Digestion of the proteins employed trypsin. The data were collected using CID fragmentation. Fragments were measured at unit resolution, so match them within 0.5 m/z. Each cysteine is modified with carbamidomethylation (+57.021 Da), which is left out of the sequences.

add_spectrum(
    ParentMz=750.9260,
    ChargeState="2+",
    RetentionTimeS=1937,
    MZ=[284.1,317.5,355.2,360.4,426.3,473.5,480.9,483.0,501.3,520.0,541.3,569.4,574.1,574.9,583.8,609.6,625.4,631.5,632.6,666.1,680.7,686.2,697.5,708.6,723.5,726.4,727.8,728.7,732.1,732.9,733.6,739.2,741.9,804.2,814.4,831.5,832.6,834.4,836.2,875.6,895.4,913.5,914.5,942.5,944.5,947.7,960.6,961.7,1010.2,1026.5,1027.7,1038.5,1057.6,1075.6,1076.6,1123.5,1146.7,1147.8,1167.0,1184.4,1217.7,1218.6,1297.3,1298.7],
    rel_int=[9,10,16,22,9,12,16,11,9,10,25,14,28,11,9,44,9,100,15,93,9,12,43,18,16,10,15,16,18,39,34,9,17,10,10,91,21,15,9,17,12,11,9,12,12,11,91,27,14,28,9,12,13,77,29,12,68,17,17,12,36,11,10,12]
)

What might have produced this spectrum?
- GILAADESIGTIGKR (99%)

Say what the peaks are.
y(3) 360.4 | y(6) 631.5 | y(8) 831.5 | y(9) 960.6 | y(9) 2+ 480.9 | y(10) 1075.6 | y(11) 1146.7 | y(11) 2+ 574.1 | y(12) 1217.7 | y(12) 2+ 609.6 | y(13) 2+ 666.1 | b(3) 284.1 | b(4) 355.2 | b(5) 426.3 | b(6) 541.3 | y(10)-H2O 1057.6 | a(14) 1298.7 | precursor-H2O 2+ 741.9 | y(6) isotope 632.6 | y(8) isotope 832.6 | y(9) isotope 961.7 | y(10) isotope 1076.6 | y(11) isotope 1147.8 | y(12) isotope 1218.6

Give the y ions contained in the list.
y3, y6, y8, y9, y10, y11, y12 and y13.

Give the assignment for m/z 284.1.
The ion at m/z 284.1 is b(3), corresponding to the first 3 residues (GIL), charge 1+.